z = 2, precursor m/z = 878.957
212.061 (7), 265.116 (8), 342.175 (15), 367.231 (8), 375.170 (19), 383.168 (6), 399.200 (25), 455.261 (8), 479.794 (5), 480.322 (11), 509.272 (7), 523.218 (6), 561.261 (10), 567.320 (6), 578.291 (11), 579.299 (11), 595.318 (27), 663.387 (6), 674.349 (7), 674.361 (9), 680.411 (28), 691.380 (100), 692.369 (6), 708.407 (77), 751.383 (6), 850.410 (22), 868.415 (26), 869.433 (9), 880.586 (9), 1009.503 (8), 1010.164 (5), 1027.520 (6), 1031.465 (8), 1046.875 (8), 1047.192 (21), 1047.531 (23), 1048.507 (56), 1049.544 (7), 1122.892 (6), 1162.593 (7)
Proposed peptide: NNLGPVLPPTNVGSNTY (90%)
Modifications: none
Theoretical neutral mass: 1755.8792 Da
Intensity explained: 49%
Bonds covered: 4 of 16
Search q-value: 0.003
Protein: Islet amyloid polypeptide (Iapp, P12968)
Residues: 58-74
Protein's organism: Mus musculus
Precursor neutral mass: 1755.899 Da
Stretches of unproven order: N1-L3, P5-V6, P8-Y17
Peak identities:
- y_2-H2O, 265.12
- b_3, 342.18
- b_4, 399.20
- internal PPTNV, 509.27
- y_5-H2O, 523.22
- b_6-NH3, 578.29
- b_6, 595.32
- a_7, 680.41
- b_7-NH3, 691.38
- b_7, 708.41
- y_10-H2O, 1031.47
- y_11, 1162.59

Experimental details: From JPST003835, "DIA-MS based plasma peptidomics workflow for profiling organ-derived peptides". The sample comes from Mus musculus. Sample details: material: pancreas; extract: endogenous peptide extract. Digestion: none; peptides measured without protease treatment. What were the spectra measured on? timsTOF HT.